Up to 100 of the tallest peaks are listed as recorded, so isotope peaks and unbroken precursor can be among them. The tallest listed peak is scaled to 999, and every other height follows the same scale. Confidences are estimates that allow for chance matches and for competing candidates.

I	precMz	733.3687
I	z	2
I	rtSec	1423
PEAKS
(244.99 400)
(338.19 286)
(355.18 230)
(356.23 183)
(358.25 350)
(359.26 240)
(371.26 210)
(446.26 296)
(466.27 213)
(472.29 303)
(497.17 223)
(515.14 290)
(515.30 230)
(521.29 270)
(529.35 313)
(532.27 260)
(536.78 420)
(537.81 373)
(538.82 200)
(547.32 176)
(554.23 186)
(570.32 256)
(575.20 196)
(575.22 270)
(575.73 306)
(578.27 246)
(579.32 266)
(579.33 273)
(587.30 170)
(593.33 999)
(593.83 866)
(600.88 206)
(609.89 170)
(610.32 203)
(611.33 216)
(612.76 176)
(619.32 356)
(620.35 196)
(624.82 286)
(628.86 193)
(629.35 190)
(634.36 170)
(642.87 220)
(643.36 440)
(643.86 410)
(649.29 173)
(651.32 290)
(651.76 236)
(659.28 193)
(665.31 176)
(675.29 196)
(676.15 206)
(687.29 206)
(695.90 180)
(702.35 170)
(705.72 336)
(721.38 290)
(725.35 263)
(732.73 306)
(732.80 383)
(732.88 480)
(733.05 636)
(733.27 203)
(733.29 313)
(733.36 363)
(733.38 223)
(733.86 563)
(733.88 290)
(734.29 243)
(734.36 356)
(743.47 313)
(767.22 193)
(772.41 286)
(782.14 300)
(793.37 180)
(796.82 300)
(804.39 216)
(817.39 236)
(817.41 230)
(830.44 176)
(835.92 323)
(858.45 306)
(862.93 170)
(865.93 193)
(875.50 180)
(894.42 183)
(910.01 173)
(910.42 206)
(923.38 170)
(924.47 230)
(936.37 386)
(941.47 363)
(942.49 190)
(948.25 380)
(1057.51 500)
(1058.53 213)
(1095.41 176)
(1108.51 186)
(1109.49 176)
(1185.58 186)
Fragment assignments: 244.99 (b2), 358.25 (b3), 472.29 (b4), 529.35 (b9(2+)), 611.33 (y10(2+)), 858.45 (b7), 1057.51 (b9), 1058.53 (b9+i), 1108.51 (y9), 1185.58 (b10)
Peptide candidates:
  LMLNEKEAQQVY, secure
Mods: none
Calculated monoisotopic mass: 1464.7283 Da
Matched intensity: 11%
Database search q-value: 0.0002
Organism: Homo sapiens

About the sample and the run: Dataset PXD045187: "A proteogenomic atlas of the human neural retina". Taxonomy: Homo sapiens. Sample conditions: material: neural retina; clinical group: healthy (no visual impairment). Proteins were cut into peptides with chymotrypsin. Run on timsTOF Pro 2. Fragments were measured at unit resolution, so match them within 0.5 m/z.